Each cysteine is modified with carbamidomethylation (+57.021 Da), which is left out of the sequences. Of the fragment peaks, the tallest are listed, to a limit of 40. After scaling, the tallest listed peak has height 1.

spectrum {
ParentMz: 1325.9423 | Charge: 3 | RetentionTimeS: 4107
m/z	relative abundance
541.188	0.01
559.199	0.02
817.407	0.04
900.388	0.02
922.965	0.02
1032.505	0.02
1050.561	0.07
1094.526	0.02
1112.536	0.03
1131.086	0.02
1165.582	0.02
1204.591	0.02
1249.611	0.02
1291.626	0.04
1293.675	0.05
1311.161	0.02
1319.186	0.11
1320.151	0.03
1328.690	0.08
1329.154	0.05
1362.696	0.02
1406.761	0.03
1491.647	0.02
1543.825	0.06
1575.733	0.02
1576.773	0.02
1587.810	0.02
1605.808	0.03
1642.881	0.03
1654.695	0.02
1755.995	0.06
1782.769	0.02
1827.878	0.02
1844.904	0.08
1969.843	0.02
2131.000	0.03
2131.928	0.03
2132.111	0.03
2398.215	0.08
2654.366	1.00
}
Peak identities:
y(7): 817.407
y(9) +NT: 1032.505
y(11) +TA: 1204.591
y(12) +S: 1291.626
y(18): 1844.904
y(18)++: 922.965
b(4): 559.199
b(12): 1491.647
b(13) +Y: 1654.695
b(14) +Q: 1782.769
b(17) +SVY: 2131.928
y(18)-NH3: 1827.878
b(4)-H2O: 541.188
Call: CQ(-17.03)TWLNENHPDLYQSVYPTAGNLSTANTPDESNKK
Confidence: speculative, 35%
Also possible: something unlisted (fair, 65%)
Observed mass: 3974.805 Da

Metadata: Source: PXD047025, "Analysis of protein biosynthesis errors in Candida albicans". The origin of the sample is Candida albicans. The sample: strain: T0; genotype: wild type; material: cells; medium: YPD; time: exponential phase (OD 1.0-1.5). Protease for the digest: trypsin. The mass spectrometer was Q Exactive.